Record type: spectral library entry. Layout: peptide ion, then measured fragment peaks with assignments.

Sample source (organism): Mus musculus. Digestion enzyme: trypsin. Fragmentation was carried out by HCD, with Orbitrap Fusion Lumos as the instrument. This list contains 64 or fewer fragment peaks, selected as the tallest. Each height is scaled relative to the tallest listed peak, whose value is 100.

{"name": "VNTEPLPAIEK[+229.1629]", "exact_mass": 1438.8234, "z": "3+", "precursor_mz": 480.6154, "mz_array": [141.1022,157.1336,169.0972,178.1997,178.2063,183.1491,186.1236,197.0922,198.0873,199.0715,203.1026,211.1442,213.0871,214.1187,215.1391,216.0979,227.1026,230.1702,231.0975,244.1575,254.1864,267.0977,268.1657,280.1293,282.1813,297.1559,308.1971,310.1398,310.2126,315.1664,327.1302,328.1140,328.1505,345.1410,376.2759,379.2341,381.1769,393.7499,398.2036,408.1879,409.1718,411.2237,423.2242,424.1830,424.2558,426.1986,444.2090,487.3080,505.3185,512.2719,523.2514,524.2355,537.2670,541.2618,553.3021,618.4025,626.3508,636.3351,637.3196,654.3455,671.4286,689.4393,786.4919,996.6270], "intensity_array": [16,2,27,6,3,14,2,5,4,2,2,13,2,12,2,6,4,15,6,3,2,4,2,2,6,10,3,3,2,8,4,2,7,2,56,5,2,6,2,2,2,2,2,3,2,8,7,13,100,3,9,2,2,5,2,56,2,6,2,10,2,38,32,3], "label": ["PA-CO internal","","PA internal","","","PL-CO internal","a2","b2-NH3","NT-H2O internal","","TE-CO internal","PL internal","TE-H2O internal","b2","","NT internal","EP internal","tag ion","TE internal","y2-H2O++","","","","","LPA internal","b3-H2O","PLP internal","TEP-H2O internal","","b3","NTE-H2O internal","","TEP internal","NTE internal","y1","PLPA internal","","y5++","","","","PAIE internal","","","","b4-H2O","b4","y2-H2O","y2","","b5-H2O","b5-NH3","","b5","","y3","a6","b6-H2O","b6-NH3","b6","y4-H2O","y4","y5","y7"]}
Probability: 0.99

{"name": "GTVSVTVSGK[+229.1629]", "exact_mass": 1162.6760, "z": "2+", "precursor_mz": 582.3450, "mz_array": [141.1022,157.1084,159.0764,159.1128,169.0972,173.1284,178.2009,183.1126,186.1236,187.1076,195.1128,201.1234,214.1186,230.1702,239.1503,240.1342,258.1451,268.1655,270.1449,280.1769,282.1450,288.1555,292.1293,294.1814,309.1559,310.1399,319.1403,327.1664,336.1667,341.1821,342.2249,345.1770,352.1617,353.1934,369.1880,369.2135,370.2199,376.2758,381.2132,398.2400,408.2242,410.2036,426.2343,428.2142,433.2974,461.2144,467.2723,484.2992,491.2616,493.2885,509.2718,510.3148,520.3293,527.2825,538.3099,565.2728,573.3280,619.3973,676.4191,702.4341,720.4451,819.5131,888.5350,906.5448], "intensity_array": [2,4,6,5,4,7,9,2,23,8,3,4,17,13,7,18,2,3,9,6,2,6,7,3,11,2,5,22,7,3,5,5,12,13,2,4,38,12,4,2,5,6,2,2,38,7,4,9,3,7,4,93,100,2,7,20,4,40,4,4,85,14,4,16], "label": ["","","b2","VS-CO internal","VS-H2O internal","TV-CO internal","","TV-H2O internal","","VS internal","","TV internal","","tag ion","","b3-H2O","b3","","TVS-H2O internal","","","TVS internal","","","","","","b4-H2O","","","","b4","","","","","","y1","","","","","b5-H2O","","y2","","","","","","","","y3","b6-H2O","","","","y4","","y5-H2O","y5","y6","y7-H2O","y7"]}
Probability: 0.99

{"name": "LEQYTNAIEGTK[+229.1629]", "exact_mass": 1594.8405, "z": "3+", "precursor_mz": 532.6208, "mz_array": [120.0808,136.0757,157.1335,169.0607,178.2011,186.0873,215.1390,216.0979,230.1602,230.1702,239.1653,240.0978,243.1339,247.1076,258.1085,258.6708,264.1343,269.1246,287.1352,292.1293,309.1503,313.2437,314.1869,355.1979,371.1927,375.1664,376.1504,376.2758,379.1613,393.1769,403.1613,450.1985,459.3131,472.1826,477.3235,486.1986,489.2090,490.1934,504.2093,506.2612,516.3345,518.2612,534.2562,534.3449,560.2462,561.2303,578.2568,617.2925,627.3662,629.2930,635.3035,645.3766,663.3871,672.2626,689.2887,707.2988,731.3348,749.3458,758.4605,776.4708,785.3457,802.3724,803.3572,820.3827], "intensity_array": [3,6,3,3,5,3,15,6,4,19,3,4,12,5,5,6,4,3,9,4,4,3,8,3,16,6,4,44,4,3,3,8,4,3,19,3,3,3,3,3,14,3,5,84,6,15,4,5,6,3,4,45,100,3,6,4,5,7,5,7,3,5,5,20], "label": ["","immonium Y","","","","NA internal","a2","TN internal","y2-H2O++","tag ion","y2++","EQ-H2O internal","b2","","EQ internal","y3-H2O++","QY-CO internal","TNA-H2O internal","TNA internal","QY internal","","","","","b3","QYT-H2O internal","","y1","YTN internal","QYT internal","","YTNA internal","y2-H2O","","y2","","","","","a4","y3-H2O","","b4","y3","","","","b5-H2O","","","b5","y4-H2O","y4","","","","b6-H2O","b6","y5-H2O","y5","","b7-H2O","b7-NH3","b7"]}
Probability: 0.99

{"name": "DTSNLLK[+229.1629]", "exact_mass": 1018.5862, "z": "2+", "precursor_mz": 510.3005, "mz_array": [136.0757,144.0655,157.0608,171.0765,174.0874,178.1989,178.2055,184.0716,185.0557,189.0870,199.0714,200.1395,202.0823,217.0820,224.0665,228.1342,230.1702,240.0979,242.0770,252.1345,257.1496,258.1086,268.0929,269.0883,270.1449,285.1447,286.1035,297.1559,304.1141,315.1665,331.2545,355.1251,359.2495,372.1516,373.1359,375.2729,376.2759,381.1768,382.1360,383.1199,383.2290,386.2603,400.1465,401.1305,418.1570,468.2090,471.3494,486.2199,488.3575,489.3600,496.2039,499.3441,513.2308,514.2146,531.2410,602.4438,612.4281,699.4600,716.4866,768.4817,786.4918,803.5182,915.5340], "intensity_array": [1,9,2,3,2,1,1,1,2,16,12,4,13,14,1,3,11,2,1,1,2,2,8,2,6,2,8,1,1,4,1,2,2,1,2,1,82,1,2,1,3,2,6,3,4,2,1,2,1,100,1,3,1,2,5,26,2,5,11,1,7,9,2], "label": ["","","","","SN-CO internal","","","SN-H2O internal","","a2","b2-H2O","NL-CO internal","SN internal","b2","","NL internal","tag ion","","","","","","","","","","b3-H2O","SNL-H2O internal","b3","SNL internal","","","y1-NH3","","","","y1","","","","","","b4-H2O","b4-NH3","b4","","y2-H2O","","","y2","","","b5-H2O","b5-NH3","b5","y3","","y4-NH3","y4","","y5-NH3","y5",""]}
Probability: 0.98